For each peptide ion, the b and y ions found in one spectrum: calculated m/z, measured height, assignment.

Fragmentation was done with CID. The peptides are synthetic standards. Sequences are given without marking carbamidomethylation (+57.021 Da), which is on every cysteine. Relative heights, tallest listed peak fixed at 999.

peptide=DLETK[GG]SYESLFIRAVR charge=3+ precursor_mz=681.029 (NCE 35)
229.118  100 "b2"; 345.224  20 "y3"; 358.161  60 "b3"
381.243  50 "y6 2+"; 437.785  50 "y7 2+"; 459.209  50 "b4"
481.301  270 "y8 2+"; 501.326  10 "y4"; 540.746  10 "b8 2+"
545.822  110 "y9 2+"; 584.262  40 "b9 2+"; 614.410  150 "y5"
627.354  300 "y10 2+"; 640.804  50 "b10 2+"; 670.870  999 "y11 2+"
701.346  70 "b5"; 714.338  20 "b11 2+"; 761.478  40 "y6"
770.880  40 "b12 2+"; 788.378  40 "b6"; 791.939  420 "y12 2+"
842.462  829 "y13 2+"; 848.931  70 "b13 2+"; 874.562  10 "y7"
884.449  20 "b14 2+"; 906.984  519 "y14 2+"; 961.594  10 "y8"
1080.484  20 "b8"

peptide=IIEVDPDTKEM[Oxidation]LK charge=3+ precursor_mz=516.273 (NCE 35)
227.175  70 "b2"; 356.218  20 "b3"; 383.212  50 "y6 2+"
489.252  190 "y8 2+"; 546.766  20 "y9 2+"; 570.313  40 "b5"
570.793  10 "b10 2+"; 596.300  100 "y10 2+"; 660.821  999 "y11 2+"
717.363  40 "y12 2+"

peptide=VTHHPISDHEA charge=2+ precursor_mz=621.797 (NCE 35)
201.123  40 "b2"; 338.182  120 "b3"; 356.156  100 "y3"
444.222  50 "b8 2+"; 453.209  50 "y8 2+"; 471.183  10 "y4"
475.241  430 "b4"; 512.752  270 "b9 2+"; 521.739  799 "y9 2+"
558.215  160 "y5"; 572.294  220 "b5"; 577.273  999 "b10 2+"
671.299  40 "y6"; 685.378  90 "b6"; 768.352  819 "y7"
772.410  20 "b7"; 887.437  300 "b8"; 905.411  360 "y8"
1024.496  110 "b9"; 1042.470  40 "y9"

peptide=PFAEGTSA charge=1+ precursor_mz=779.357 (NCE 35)
245.128  130 "b2"; 278.135  22 "y3"; 316.166  348 "b3"
335.156  43 "y4"; 445.208  999 "b4"; 464.199  413 "y5"
502.230  261 "b5"; 535.236  413 "y6"; 603.277  890 "b6"
682.304  109 "y7"; 690.309  652 "b7"

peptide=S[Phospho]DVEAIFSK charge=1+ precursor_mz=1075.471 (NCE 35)
381.213  280 "y3"; 494.297  220 "y4"; 511.144  30 "b4"
565.334  410 "y5"; 582.181  60 "b5"; 694.377  230 "y6"
695.265  60 "b6"; 793.445  999 "y7"; 842.333  30 "b7"
908.472  390 "y8"; 929.365  40 "b8"

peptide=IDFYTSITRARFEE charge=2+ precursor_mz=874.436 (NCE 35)
651.310  30 "y5"; 662.854  30 "b11 2+"; 686.846  60 "y11 2+"
736.388  20 "b12 2+"; 760.381  999 "y12 2+"; 800.910  60 "b13 2+"
1097.563  10 "b9"

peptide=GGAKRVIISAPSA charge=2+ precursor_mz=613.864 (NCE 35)
274.140  500 "y3"; 285.180  10 "b6 2+"; 341.722  10 "b7 2+"
345.177  60 "y4"; 398.264  50 "b8 2+"; 432.209  40 "y5"
441.780  20 "b9 2+"; 470.283  30 "b5"; 477.298  70 "b10 2+"
521.324  20 "y10 2+"; 525.825  180 "b11 2+"; 545.293  60 "y6"
556.843  80 "y11 2+"; 569.352  230 "b6"; 585.354  30 "y12 2+"
682.436  170 "b7"; 757.445  20 "y8"; 795.520  390 "b8"
882.552  80 "b9"; 913.547  20 "y9"; 953.589  999 "b10"